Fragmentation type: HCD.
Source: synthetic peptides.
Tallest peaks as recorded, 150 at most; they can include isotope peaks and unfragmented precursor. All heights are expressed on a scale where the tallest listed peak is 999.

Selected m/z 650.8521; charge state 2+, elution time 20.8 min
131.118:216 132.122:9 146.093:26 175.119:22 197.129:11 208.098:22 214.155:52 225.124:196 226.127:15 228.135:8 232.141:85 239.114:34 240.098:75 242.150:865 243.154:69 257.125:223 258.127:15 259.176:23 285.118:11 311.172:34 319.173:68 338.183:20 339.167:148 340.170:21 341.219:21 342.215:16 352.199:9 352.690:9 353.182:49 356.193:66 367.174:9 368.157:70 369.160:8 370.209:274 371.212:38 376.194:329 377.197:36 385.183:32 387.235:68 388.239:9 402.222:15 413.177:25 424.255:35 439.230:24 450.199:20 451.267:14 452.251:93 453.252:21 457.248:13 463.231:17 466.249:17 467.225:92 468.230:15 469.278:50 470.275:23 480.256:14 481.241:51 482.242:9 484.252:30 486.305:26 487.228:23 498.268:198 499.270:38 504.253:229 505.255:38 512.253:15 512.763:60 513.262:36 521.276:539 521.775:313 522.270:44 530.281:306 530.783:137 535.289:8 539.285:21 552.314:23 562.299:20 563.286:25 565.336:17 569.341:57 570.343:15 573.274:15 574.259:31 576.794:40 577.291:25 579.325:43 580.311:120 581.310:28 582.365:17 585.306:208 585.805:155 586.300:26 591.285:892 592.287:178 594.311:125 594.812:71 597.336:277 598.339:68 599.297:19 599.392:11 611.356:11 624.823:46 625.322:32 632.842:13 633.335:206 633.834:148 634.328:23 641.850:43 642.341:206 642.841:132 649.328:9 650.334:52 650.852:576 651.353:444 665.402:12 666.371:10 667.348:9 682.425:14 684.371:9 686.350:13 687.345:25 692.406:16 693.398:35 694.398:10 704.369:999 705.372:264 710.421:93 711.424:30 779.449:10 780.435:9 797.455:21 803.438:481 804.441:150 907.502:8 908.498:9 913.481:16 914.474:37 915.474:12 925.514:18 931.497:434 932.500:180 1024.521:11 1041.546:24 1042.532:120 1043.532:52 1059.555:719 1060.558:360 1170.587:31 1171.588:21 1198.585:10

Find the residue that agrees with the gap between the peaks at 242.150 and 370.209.
The gap equals 128.059 and corresponds to glutamine (Q), which has a residue mass of 128.059.

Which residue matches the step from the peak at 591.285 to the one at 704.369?
The spacing of 113.084 matches leucine or isoleucine (L/I), whose residue mass is 113.084.

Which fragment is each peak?
704.369 = y7, 591.285 = y6, 242.150 = b2, 1059.555 = y10, 650.852 = p++, 521.276 = y10-H2O++, 803.438 = y8, 651.353 = p++ 13C, 931.497 = y9, 1060.558 = y10 13C, 376.194 = y4, 521.775 = y10-H2O++ 13C, 530.281 = y10++, 597.336 = b5, 370.209 = b3, 705.372 = y7 13C, 504.253 = y5, 257.125 = QQ internal, 585.306 = y11-H2O++, 642.341 = p-NH3++, 498.268 = b4, 225.124 = b2-NH3, 932.500 = y9 13C, 592.287 = y6 13C, 585.805 = y11-H2O++ 13C, 804.441 = y8 13C, 530.783 = y10++ 13C, 642.841 = p-NH3++ 13C, 594.311 = y11++, 580.311 = b5-NH3, 1042.532 = y10-NH3, 710.421 = b6, 232.141 = y2, 594.812 = y11++ 13C, 243.154 = b2 13C, 319.173 = y3, 598.339 = b5 13C, 356.193 = QQV internal, 569.341 = a5, 1043.532 = y10-NH3 13C, 214.155 = a2, 481.241 = b4-NH3, 469.278 = QQVL internal, 353.182 = b3-NH3, 641.850 = p-H2O++, 579.325 = b5-H2O, 371.212 = b3 13C, 499.270 = b4 13C, 505.255 = y5 13C, 914.474 = y9-NH3, 377.197 = y4 13C, 693.398 = b6-NH3, 385.183 = QQQ internal, 1170.587 = y11-NH3, 574.259 = y6-NH3, 711.424 = b6 13C, 484.252 = QQQV internal, 581.310 = b5-NH3 13C, 687.345 = y7-NH3, 1041.546 = y10-H2O, 470.275 = a4, 487.228 = y5-NH3, 175.119 = y1, 341.219 = QVL internal, 797.455 = b7, 1171.588 = y11-NH3 13C, 925.514 = b8, 466.249 = y9++, 913.481 = y9-H2O, 692.406 = b6-H2O, 342.215 = a3, 402.222 = y8++, 226.127 = b2-NH3 13C, 573.274 = y6-H2O, 570.343 = a5 13C, 258.127 = QQ internal 13C, 682.425 = a6, 480.256 = b4-H2O, 457.248 = y9-H2O++, 915.474 = y9-NH3 13C, 779.449 = b7-H2O, 694.398 = b6-NH3 13C, 352.199 = b3-H2O, 482.242 = b4-NH3 13C, 352.690 = y7++, 908.498 = b8-H2O 13C, 907.502 = b8-H2O, 228.135 = QV internal

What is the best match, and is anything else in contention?
LQQQVLSQGSGR - 0.99

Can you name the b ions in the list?
b2, b3, b4, b5, b6, b7 and b8.